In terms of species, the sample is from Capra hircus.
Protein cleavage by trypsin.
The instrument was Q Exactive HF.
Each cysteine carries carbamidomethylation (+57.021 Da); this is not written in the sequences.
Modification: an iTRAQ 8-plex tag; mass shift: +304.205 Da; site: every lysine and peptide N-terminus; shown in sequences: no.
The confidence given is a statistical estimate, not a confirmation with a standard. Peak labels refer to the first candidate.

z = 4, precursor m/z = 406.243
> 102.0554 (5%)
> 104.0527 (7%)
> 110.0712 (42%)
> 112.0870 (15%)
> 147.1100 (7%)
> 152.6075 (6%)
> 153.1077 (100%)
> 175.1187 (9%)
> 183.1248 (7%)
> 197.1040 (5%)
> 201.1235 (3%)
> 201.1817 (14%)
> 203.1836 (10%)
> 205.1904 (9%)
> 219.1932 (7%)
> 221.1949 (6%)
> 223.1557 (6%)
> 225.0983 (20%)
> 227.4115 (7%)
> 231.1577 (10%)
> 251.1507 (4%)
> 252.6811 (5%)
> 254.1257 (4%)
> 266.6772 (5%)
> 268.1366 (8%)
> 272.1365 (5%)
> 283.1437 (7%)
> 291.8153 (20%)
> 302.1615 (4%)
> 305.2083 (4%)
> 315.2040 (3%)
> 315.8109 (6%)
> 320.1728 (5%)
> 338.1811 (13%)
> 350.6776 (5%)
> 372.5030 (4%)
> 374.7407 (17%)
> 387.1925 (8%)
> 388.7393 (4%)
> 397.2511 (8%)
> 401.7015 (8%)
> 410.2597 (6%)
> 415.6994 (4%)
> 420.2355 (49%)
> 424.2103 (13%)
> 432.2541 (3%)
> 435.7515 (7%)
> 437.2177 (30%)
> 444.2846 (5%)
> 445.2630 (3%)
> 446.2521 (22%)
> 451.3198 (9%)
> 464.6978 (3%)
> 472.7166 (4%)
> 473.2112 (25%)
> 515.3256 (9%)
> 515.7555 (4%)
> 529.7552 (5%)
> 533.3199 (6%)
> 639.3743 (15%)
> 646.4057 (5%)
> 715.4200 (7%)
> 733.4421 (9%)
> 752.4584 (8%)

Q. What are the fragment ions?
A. 451.3198 is y1+ +K, 639.3743 is y3+ +GM, 752.4584 is y4+ +L, 445.2630 is y5++ +H, 420.2355 is b1+ +D, 533.3199 is b2+ +I, 646.4057 is b3+ +L, 733.4421 is b4+ +S, 435.7515 is b5++ +H, 715.4200 is b4-H2O+, 320.1728 is int(LSH-H2O), 338.1811 is int(LSH), 104.0527 is imm. M, 110.0712 is imm. H

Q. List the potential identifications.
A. DILSHLGMK
P(correct): 0.99
Other possibilities: none close